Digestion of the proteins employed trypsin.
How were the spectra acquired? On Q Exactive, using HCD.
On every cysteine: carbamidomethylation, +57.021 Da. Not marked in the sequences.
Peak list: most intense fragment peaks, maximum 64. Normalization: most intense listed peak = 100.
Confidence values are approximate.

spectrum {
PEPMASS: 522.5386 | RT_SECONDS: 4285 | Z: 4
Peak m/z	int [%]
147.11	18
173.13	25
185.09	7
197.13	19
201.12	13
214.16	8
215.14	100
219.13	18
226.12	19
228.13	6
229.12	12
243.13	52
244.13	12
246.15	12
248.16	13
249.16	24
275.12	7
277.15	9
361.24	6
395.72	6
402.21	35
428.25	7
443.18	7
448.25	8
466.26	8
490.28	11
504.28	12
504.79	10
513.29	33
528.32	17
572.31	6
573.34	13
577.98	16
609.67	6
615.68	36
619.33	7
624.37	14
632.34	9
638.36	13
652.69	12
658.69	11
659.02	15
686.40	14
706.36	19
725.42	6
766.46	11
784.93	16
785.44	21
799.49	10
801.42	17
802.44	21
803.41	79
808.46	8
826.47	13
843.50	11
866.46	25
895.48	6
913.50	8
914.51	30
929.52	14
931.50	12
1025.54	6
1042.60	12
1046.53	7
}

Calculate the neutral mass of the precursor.
The neutral mass is 2086.125 Da, from (m/z − 1.00728) × 4.

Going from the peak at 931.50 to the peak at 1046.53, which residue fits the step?
The two peaks differ by 115.03; this matches aspartate (D), residue mass 115.03.

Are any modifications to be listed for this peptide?
Nope.

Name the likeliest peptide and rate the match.
- LELYGRPVIDKPSEELTK, 99%

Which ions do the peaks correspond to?
* 147.11 = y1+
* 248.16 = y2+
* 361.24 = y3+
* 490.28 = y4+
* 619.33 = y5+
* 706.36 = y6+
* 803.41 = y7+
* 402.21 = y7++
* 931.50 = y8+
* 466.26 = y8++
* 1046.53 = y9+
* 784.93 = y14++
* 866.46 = y15++
* 577.98 = y15+++
* 615.68 = y16+++
* 658.69 = y17+++
* 243.13 = b2+
* 913.50 = y8-H2O+
* 215.14 = a2+
* 185.09 = int(PS)
* 197.13 = int(PV)
* 201.12 = int(ID-CO)
* 229.12 = int(ID)
* 249.16 = int(LY-CO)
* 277.15 = int(LY)
* 443.18 = int(PSEE)
* 659.02 = y17+++ isotope
* 785.44 = y14++ isotope

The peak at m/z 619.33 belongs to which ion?
What appears at m/z 619.33 is y5+, namely the last 5 residues (EELTK), charge 1+.

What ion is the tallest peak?
What appears at m/z 215.14 is a2+, namely the first 2 residues (LE), charge 1+, minus CO.

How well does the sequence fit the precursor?
The calculated value is m/z 522.5400, and the resulting error is -2.7 ppm.

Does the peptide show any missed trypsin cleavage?
No missed sites.